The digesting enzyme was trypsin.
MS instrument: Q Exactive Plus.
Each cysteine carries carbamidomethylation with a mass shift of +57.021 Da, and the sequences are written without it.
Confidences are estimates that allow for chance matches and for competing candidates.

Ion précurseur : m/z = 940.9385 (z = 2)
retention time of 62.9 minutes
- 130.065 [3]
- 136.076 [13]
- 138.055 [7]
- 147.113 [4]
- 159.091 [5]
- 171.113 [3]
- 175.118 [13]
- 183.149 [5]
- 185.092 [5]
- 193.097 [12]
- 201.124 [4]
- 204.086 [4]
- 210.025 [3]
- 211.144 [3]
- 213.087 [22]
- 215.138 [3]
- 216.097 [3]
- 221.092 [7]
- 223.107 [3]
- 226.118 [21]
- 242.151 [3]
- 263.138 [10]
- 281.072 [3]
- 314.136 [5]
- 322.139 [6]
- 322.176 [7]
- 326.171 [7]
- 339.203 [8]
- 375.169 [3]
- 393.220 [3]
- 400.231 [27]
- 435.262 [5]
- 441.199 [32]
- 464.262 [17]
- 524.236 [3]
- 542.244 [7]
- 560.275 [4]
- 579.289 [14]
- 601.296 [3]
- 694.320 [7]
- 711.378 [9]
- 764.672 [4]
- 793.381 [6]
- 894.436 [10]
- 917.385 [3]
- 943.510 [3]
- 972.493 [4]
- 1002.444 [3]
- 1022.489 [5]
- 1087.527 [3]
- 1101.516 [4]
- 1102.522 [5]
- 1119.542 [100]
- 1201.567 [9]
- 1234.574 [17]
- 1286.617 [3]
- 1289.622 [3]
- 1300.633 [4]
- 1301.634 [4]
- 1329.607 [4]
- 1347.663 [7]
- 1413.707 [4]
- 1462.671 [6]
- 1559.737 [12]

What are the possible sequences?
GYTPDLDPQTVDDAFAR
Match confidence: very strong, 99%

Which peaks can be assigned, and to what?
136.076 imm(Y), 175.118 y1, 185.092 internal PD-CO, 193.097 a2, 201.124 internal TV, 213.087 internal PD, 221.092 b2, 226.118 internal PQ, 314.136 internal TPD, 322.139 b3, 326.171 internal PDL, 393.220 y3, 441.199 internal PDLD, 464.262 y4, 560.275 y10 2+, 579.289 y5, 694.320 y6, 793.381 y7, 894.436 y8, 1022.489 y9, 1101.516 y10-H2O, 1102.522 y10-NH3, 1119.542 y10, 1234.574 y11, 1347.663 y12, 1462.671 y13, 1559.737 y14